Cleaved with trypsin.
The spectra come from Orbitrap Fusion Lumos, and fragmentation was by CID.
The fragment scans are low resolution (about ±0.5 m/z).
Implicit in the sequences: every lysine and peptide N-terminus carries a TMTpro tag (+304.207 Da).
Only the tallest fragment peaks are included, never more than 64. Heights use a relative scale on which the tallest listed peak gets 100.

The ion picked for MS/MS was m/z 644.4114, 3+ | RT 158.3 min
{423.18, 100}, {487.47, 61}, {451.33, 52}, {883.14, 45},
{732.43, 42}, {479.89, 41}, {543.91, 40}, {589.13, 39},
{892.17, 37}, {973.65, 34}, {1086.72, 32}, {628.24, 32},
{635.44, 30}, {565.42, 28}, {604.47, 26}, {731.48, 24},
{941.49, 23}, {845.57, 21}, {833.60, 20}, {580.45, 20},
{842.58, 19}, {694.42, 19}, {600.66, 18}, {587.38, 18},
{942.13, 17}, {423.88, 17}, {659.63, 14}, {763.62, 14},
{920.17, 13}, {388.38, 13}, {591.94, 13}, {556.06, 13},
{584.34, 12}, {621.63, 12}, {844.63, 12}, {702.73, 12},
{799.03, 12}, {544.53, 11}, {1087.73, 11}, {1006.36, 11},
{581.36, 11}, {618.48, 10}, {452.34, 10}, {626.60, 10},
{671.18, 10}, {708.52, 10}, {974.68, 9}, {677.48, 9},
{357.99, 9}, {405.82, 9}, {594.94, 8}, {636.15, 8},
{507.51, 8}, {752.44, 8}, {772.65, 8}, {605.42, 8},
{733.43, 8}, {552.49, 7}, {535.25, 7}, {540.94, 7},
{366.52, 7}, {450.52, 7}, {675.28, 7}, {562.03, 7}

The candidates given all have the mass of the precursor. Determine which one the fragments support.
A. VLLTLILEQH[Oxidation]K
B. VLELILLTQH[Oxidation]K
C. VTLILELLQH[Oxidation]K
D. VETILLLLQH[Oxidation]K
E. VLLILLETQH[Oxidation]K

Final answer: C, VTLILELLQH[Oxidation]K. Tally of matched b and y ions: 11 for A, 5 for B, 14 for C, 9 for D and 6 for E.

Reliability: 90%
Fragment annotation:
m/z 423.18: b5^2 or y4^2
m/z 451.33: y1
m/z 452.34: y1 iso1
m/z 479.89: y5^2
m/z 487.47: b6^2
m/z 543.91: b7^2
m/z 544.53: y6^2
m/z 587.38: y2-17
m/z 604.47: y2
m/z 605.42: y2 iso1
m/z 618.48: b3
m/z 731.48: b4
m/z 732.43: y3
m/z 733.43: y3 iso1
m/z 844.63: b5
m/z 845.57: y4
m/z 973.65: b6
m/z 974.68: b6 iso1
m/z 1086.72: b7